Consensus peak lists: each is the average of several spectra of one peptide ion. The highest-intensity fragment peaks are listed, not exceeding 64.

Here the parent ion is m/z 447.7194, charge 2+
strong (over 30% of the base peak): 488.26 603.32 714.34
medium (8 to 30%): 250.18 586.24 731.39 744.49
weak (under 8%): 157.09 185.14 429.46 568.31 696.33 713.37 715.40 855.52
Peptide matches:
1. YQDALER: 0.99
PTMs: none
Molecular formula: C38H59N11O14
Calculated monoisotopic mass: 893.4243 Da
Share of listed intensity explained: 85%
Bond coverage: 3 of 6
Protein's organism: Escherichia coli
Order taken from the database: A4-R7
Fragment annotation:
488.26  y4
603.32  y5
731.39  y6
157.09  y1-H2O
586.24  y5-NH3
713.37  y6-H2O
714.34  y6-NH3
715.40  y6-NH3 13C

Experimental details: Derived from Escherichia coli. Fragmentation by HCD. Expect fragment mass errors of up to 0.5 m/z.